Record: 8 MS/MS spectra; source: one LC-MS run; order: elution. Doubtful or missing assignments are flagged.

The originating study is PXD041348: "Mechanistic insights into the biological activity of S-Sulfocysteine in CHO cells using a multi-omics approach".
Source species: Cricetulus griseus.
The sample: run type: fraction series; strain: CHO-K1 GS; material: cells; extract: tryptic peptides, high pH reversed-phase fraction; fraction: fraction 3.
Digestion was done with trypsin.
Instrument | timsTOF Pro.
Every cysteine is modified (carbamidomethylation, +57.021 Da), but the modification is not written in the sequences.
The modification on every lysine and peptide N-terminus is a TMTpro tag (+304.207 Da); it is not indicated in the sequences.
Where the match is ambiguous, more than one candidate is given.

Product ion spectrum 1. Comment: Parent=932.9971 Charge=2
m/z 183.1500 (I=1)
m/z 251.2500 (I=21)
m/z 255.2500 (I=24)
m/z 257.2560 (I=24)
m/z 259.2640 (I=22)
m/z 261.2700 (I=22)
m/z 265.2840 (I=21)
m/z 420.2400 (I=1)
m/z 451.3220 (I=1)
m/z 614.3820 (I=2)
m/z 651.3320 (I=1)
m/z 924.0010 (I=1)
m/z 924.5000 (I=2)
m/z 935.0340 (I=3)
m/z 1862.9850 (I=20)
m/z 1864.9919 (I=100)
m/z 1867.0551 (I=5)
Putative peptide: DSGSPLQFDYK [90%]
Elemental formula: C72[13C]14H131N15[15N]4O26
Matched intensity: 40%
Residues whose order the peaks leave open: S2-S4, P5-D9
Labelled peaks:
m/z 183.1500 (I=1) n/a
m/z 251.2500 (I=21) n/a
m/z 255.2500 (I=24) n/a
m/z 257.2560 (I=24) n/a
m/z 259.2640 (I=22) n/a
m/z 261.2700 (I=22) n/a
m/z 265.2840 (I=21) n/a
m/z 420.2400 (I=1) b1
m/z 451.3220 (I=1) y1
m/z 614.3820 (I=2) y2
m/z 651.3320 (I=1) b4
m/z 924.0010 (I=1) parent-H2O++
m/z 924.5000 (I=2) parent-NH3++
m/z 935.0340 (I=3) n/a
m/z 1862.9850 (I=20) n/a
m/z 1864.9919 (I=100) parent
m/z 1867.0551 (I=5) n/a

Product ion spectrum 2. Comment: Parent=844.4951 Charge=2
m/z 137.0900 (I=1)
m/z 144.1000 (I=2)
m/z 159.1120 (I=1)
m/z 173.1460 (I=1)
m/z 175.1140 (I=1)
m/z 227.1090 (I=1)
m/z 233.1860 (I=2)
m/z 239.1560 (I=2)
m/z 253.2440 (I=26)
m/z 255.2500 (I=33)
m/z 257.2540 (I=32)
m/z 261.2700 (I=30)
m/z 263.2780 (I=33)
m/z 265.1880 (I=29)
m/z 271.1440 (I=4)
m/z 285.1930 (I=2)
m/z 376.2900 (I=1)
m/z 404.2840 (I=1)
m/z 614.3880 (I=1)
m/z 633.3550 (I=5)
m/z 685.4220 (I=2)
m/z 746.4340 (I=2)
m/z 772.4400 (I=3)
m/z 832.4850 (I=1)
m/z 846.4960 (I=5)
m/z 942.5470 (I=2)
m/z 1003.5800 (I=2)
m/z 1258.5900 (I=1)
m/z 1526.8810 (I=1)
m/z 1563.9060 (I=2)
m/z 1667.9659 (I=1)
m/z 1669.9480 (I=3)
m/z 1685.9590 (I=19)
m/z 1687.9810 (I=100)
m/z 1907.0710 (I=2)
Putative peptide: VNDLVASAYK [90%]
Elemental formula: C64[13C]14H128N14[15N]4O22
Matched intensity: 34%
Residues whose order the peaks leave open: N2-D3, V5-A6, Y9-K10
Labelled peaks:
m/z 137.0900 (I=1) n/a
m/z 144.1000 (I=2) n/a
m/z 159.1120 (I=1) n/a
m/z 173.1460 (I=1) n/a
m/z 175.1140 (I=1) n/a
m/z 227.1090 (I=1) n/a
m/z 233.1860 (I=2) n/a
m/z 239.1560 (I=2) n/a
m/z 253.2440 (I=26) n/a
m/z 255.2500 (I=33) n/a
m/z 257.2540 (I=32) n/a
m/z 261.2700 (I=30) n/a
m/z 263.2780 (I=33) n/a
m/z 265.1880 (I=29) n/a
m/z 271.1440 (I=4) n/a
m/z 285.1930 (I=2) n/a
m/z 376.2900 (I=1) a1
m/z 404.2840 (I=1) b1
m/z 614.3880 (I=1) y2
m/z 633.3550 (I=5) b3
m/z 685.4220 (I=2) y3
m/z 746.4340 (I=2) b4
m/z 772.4400 (I=3) y4
m/z 832.4850 (I=1) n/a
m/z 846.4960 (I=5) n/a
m/z 942.5470 (I=2) y6
m/z 1003.5800 (I=2) b7
m/z 1258.5900 (I=1) n/a
m/z 1526.8810 (I=1) n/a
m/z 1563.9060 (I=2) n/a
m/z 1667.9659 (I=1) n/a
m/z 1669.9480 (I=3) n/a
m/z 1685.9590 (I=19) n/a
m/z 1687.9810 (I=100) parent
m/z 1907.0710 (I=2) n/a

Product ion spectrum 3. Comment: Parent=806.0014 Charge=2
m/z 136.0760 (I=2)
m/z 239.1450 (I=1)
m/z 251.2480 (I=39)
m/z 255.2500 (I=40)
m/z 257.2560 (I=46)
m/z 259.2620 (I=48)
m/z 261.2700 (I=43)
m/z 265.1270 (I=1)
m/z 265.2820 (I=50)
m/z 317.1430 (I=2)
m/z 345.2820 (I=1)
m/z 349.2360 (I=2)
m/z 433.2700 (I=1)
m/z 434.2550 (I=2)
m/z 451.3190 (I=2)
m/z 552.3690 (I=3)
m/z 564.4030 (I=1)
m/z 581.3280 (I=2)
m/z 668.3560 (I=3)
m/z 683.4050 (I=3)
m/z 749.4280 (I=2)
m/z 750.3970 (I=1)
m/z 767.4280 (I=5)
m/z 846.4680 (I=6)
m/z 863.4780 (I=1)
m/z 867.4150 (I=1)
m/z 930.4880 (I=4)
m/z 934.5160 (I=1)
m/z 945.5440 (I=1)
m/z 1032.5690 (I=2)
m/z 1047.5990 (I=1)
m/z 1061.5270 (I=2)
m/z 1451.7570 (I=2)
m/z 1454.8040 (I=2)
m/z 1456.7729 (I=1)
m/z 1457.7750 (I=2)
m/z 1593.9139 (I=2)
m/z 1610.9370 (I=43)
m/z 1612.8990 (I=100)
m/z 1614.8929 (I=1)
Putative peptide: QSTELALLK [90%]
Elemental formula: C60[13C]14H129N13[15N]4O21
Matched intensity: 2%
Protein match: Ribosome-binding protein 1 (Rrbp1, A0A9J7G5G5)
Residues whose order the peaks leave open: S2-E4
Labelled peaks:
m/z 136.0760 (I=2) n/a
m/z 239.1450 (I=1) n/a
m/z 251.2480 (I=39) n/a
m/z 255.2500 (I=40) n/a
m/z 257.2560 (I=46) n/a
m/z 259.2620 (I=48) n/a
m/z 261.2700 (I=43) n/a
m/z 265.1270 (I=1) n/a
m/z 265.2820 (I=50) n/a
m/z 317.1430 (I=2) n/a
m/z 345.2820 (I=1) n/a
m/z 349.2360 (I=2) n/a
m/z 433.2700 (I=1) b1
m/z 434.2550 (I=2) n/a
m/z 451.3190 (I=2) y1
m/z 552.3690 (I=3) n/a
m/z 564.4030 (I=1) y2
m/z 581.3280 (I=2) n/a
m/z 668.3560 (I=3) n/a
m/z 683.4050 (I=3) n/a
m/z 749.4280 (I=2) n/a
m/z 750.3970 (I=1) b4
m/z 767.4280 (I=5) n/a
m/z 846.4680 (I=6) n/a
m/z 863.4780 (I=1) b5
m/z 867.4150 (I=1) n/a
m/z 930.4880 (I=4) n/a
m/z 934.5160 (I=1) b6
m/z 945.5440 (I=1) n/a
m/z 1032.5690 (I=2) n/a
m/z 1047.5990 (I=1) b7
m/z 1061.5270 (I=2) n/a
m/z 1451.7570 (I=2) n/a
m/z 1454.8040 (I=2) n/a
m/z 1456.7729 (I=1) n/a
m/z 1457.7750 (I=2) n/a
m/z 1593.9139 (I=2) n/a
m/z 1610.9370 (I=43) n/a
m/z 1612.8990 (I=100) n/a
m/z 1614.8929 (I=1) n/a
Likely also present: EFSVYMTK (2+, m/z 806.95): y2 552.3690, b2 581.3280, b3 668.3560, y3 683.4050, b4 767.4280, y4 846.4680, b5 930.4880, y5 945.5440, y6 1032.5690, b6 1061.5270

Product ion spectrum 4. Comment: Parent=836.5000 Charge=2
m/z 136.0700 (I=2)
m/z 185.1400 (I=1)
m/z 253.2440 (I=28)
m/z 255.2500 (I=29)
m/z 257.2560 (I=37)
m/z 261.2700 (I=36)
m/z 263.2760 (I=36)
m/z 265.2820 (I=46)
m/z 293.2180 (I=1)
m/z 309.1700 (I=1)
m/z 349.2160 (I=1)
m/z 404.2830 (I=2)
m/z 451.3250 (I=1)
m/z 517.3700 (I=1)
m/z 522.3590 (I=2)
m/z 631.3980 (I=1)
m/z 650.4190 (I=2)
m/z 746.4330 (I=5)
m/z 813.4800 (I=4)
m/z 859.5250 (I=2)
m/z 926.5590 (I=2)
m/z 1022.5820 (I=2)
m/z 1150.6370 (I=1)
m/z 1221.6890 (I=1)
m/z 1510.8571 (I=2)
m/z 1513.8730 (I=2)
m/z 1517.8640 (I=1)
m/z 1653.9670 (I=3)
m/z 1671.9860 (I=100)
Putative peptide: VLNDIYQAK [90%]
Elemental formula: C64[13C]14H128N14[15N]4O21
Matched intensity: 36%
Residues whose order the peaks leave open: none
Labelled peaks:
m/z 136.0700 (I=2) n/a
m/z 185.1400 (I=1) n/a
m/z 253.2440 (I=28) n/a
m/z 255.2500 (I=29) n/a
m/z 257.2560 (I=37) n/a
m/z 261.2700 (I=36) n/a
m/z 263.2760 (I=36) n/a
m/z 265.2820 (I=46) n/a
m/z 293.2180 (I=1) n/a
m/z 309.1700 (I=1) n/a
m/z 349.2160 (I=1) n/a
m/z 404.2830 (I=2) b1
m/z 451.3250 (I=1) y1
m/z 517.3700 (I=1) b2
m/z 522.3590 (I=2) y2
m/z 631.3980 (I=1) b3
m/z 650.4190 (I=2) y3
m/z 746.4330 (I=5) b4
m/z 813.4800 (I=4) y4
m/z 859.5250 (I=2) b5
m/z 926.5590 (I=2) y5
m/z 1022.5820 (I=2) b6
m/z 1150.6370 (I=1) b7
m/z 1221.6890 (I=1) b8
m/z 1510.8571 (I=2) n/a
m/z 1513.8730 (I=2) n/a
m/z 1517.8640 (I=1) n/a
m/z 1653.9670 (I=3) n/a
m/z 1671.9860 (I=100) parent

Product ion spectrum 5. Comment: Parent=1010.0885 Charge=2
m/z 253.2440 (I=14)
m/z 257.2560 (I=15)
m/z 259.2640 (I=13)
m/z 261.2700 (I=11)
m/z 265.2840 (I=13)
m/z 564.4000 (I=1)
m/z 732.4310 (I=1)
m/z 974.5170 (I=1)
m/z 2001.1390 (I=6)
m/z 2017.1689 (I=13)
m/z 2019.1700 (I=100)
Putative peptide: LQADNQPIGDVLK [90%]
Elemental formula: C77[13C]14H153N19[15N]4O27
Matched intensity: 55%
Protein match: Leucine-rich PPR motif-containing protein, mitochondrial (Lrpprc, G3GV47)
Residues whose order the peaks leave open: L1-D4, N5-Q6, P7-V11, L12-K13
Labelled peaks:
m/z 253.2440 (I=14) n/a
m/z 257.2560 (I=15) n/a
m/z 259.2640 (I=13) n/a
m/z 261.2700 (I=11) n/a
m/z 265.2840 (I=13) n/a
m/z 564.4000 (I=1) y2
m/z 732.4310 (I=1) b4
m/z 974.5170 (I=1) b6
m/z 2001.1390 (I=6) n/a
m/z 2017.1689 (I=13) n/a
m/z 2019.1700 (I=100) parent

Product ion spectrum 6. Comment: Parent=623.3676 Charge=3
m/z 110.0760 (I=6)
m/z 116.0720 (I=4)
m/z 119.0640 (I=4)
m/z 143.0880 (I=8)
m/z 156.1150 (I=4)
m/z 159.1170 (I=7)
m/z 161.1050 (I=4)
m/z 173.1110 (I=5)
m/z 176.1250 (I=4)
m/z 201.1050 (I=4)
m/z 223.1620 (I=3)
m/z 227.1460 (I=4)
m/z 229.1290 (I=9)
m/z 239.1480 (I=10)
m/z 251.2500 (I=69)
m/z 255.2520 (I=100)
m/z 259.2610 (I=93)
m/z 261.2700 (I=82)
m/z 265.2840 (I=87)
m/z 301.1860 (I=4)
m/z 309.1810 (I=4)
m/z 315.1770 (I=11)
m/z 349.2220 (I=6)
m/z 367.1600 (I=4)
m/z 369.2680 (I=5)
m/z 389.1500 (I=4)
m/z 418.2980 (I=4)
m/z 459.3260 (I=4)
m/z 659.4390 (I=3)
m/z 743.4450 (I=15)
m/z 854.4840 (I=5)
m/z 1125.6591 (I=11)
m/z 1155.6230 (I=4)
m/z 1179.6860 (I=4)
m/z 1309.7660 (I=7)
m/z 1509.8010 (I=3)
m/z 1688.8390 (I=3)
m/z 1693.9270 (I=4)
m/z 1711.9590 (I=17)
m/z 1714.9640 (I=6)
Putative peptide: KICDIAAELAR [90%]
Elemental formula: C69[13C]14H144N18[15N]4O23S
Matched intensity: 7%
Residues whose order the peaks leave open: I2-D4, I5-A6, A7-R11
Labelled peaks:
m/z 110.0760 (I=6) n/a
m/z 116.0720 (I=4) n/a
m/z 119.0640 (I=4) n/a
m/z 143.0880 (I=8) n/a
m/z 156.1150 (I=4) n/a
m/z 159.1170 (I=7) n/a
m/z 161.1050 (I=4) n/a
m/z 173.1110 (I=5) n/a
m/z 176.1250 (I=4) n/a
m/z 201.1050 (I=4) n/a
m/z 223.1620 (I=3) n/a
m/z 227.1460 (I=4) n/a
m/z 229.1290 (I=9) y2-NH3
m/z 239.1480 (I=10) n/a
m/z 251.2500 (I=69) n/a
m/z 255.2520 (I=100) n/a
m/z 259.2610 (I=93) n/a
m/z 261.2700 (I=82) n/a
m/z 265.2840 (I=87) n/a
m/z 301.1860 (I=4) n/a
m/z 309.1810 (I=4) n/a
m/z 315.1770 (I=11) n/a
m/z 349.2220 (I=6) n/a
m/z 367.1600 (I=4) n/a
m/z 369.2680 (I=5) b1++
m/z 389.1500 (I=4) n/a
m/z 418.2980 (I=4) n/a
m/z 459.3260 (I=4) n/a
m/z 659.4390 (I=3) n/a
m/z 743.4450 (I=15) y7
m/z 854.4840 (I=5) n/a
m/z 1125.6591 (I=11) b4
m/z 1155.6230 (I=4) n/a
m/z 1179.6860 (I=4) n/a
m/z 1309.7660 (I=7) b6
m/z 1509.8010 (I=3) n/a
m/z 1688.8390 (I=3) n/a
m/z 1693.9270 (I=4) n/a
m/z 1711.9590 (I=17) n/a
m/z 1714.9640 (I=6) n/a

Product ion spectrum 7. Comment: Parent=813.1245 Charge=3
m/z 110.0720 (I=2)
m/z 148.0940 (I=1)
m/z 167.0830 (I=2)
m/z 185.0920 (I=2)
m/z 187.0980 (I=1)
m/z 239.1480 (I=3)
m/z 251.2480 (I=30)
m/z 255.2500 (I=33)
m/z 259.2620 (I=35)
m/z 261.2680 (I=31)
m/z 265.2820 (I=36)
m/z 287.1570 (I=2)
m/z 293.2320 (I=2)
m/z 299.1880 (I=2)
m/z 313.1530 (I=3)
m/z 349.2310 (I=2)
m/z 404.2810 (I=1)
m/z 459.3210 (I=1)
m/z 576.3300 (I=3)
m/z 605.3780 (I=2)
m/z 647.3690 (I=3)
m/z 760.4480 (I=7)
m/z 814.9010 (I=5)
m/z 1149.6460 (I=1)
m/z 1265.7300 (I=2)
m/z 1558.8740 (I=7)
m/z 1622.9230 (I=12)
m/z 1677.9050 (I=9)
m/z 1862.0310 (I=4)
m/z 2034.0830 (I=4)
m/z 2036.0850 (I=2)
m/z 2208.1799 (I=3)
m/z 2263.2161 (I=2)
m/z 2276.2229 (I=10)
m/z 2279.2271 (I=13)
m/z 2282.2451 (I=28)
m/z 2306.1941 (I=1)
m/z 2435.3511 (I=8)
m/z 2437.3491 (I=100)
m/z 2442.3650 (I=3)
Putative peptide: VGDAIPSVEVFEREPGK [90%]
Elemental formula: C97[13C]14H179N23[15N]4O33
Matched intensity: 32%
Protein match: Peroxiredoxin-5 (Prdx5, G3I887)
Residues whose order the peaks leave open: G2-D3, P6-E9, V10-K17
Labelled peaks:
m/z 110.0720 (I=2) n/a
m/z 148.0940 (I=1) n/a
m/z 167.0830 (I=2) n/a
m/z 185.0920 (I=2) n/a
m/z 187.0980 (I=1) n/a
m/z 239.1480 (I=3) n/a
m/z 251.2480 (I=30) n/a
m/z 255.2500 (I=33) n/a
m/z 259.2620 (I=35) n/a
m/z 261.2680 (I=31) n/a
m/z 265.2820 (I=36) n/a
m/z 287.1570 (I=2) n/a
m/z 293.2320 (I=2) n/a
m/z 299.1880 (I=2) n/a
m/z 313.1530 (I=3) n/a
m/z 349.2310 (I=2) n/a
m/z 404.2810 (I=1) b1
m/z 459.3210 (I=1) n/a
m/z 576.3300 (I=3) b3
m/z 605.3780 (I=2) n/a
m/z 647.3690 (I=3) b4
m/z 760.4480 (I=7) b5
m/z 814.9010 (I=5) n/a
m/z 1149.6460 (I=1) n/a
m/z 1265.7300 (I=2) y8
m/z 1558.8740 (I=7) n/a
m/z 1622.9230 (I=12) n/a
m/z 1677.9050 (I=9) y12
m/z 1862.0310 (I=4) y14
m/z 2034.0830 (I=4) y16
m/z 2036.0850 (I=2) n/a
m/z 2208.1799 (I=3) n/a
m/z 2263.2161 (I=2) n/a
m/z 2276.2229 (I=10) n/a
m/z 2279.2271 (I=13) n/a
m/z 2282.2451 (I=28) n/a
m/z 2306.1941 (I=1) n/a
m/z 2435.3511 (I=8) n/a
m/z 2437.3491 (I=100) parent
m/z 2442.3650 (I=3) n/a

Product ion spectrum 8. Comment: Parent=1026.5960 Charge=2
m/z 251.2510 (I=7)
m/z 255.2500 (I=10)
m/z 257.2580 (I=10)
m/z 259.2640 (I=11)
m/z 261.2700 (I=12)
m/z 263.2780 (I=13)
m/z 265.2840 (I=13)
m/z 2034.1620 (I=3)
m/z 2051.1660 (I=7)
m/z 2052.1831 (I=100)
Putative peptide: NLDLLEGAIESAAK [60%]
Labelled peaks:
m/z 251.2510 (I=7) n/a
m/z 255.2500 (I=10) n/a
m/z 257.2580 (I=10) n/a
m/z 259.2640 (I=11) n/a
m/z 261.2700 (I=12) n/a
m/z 263.2780 (I=13) n/a
m/z 265.2840 (I=13) n/a
m/z 2034.1620 (I=3) n/a
m/z 2051.1660 (I=7) n/a
m/z 2052.1831 (I=100) parent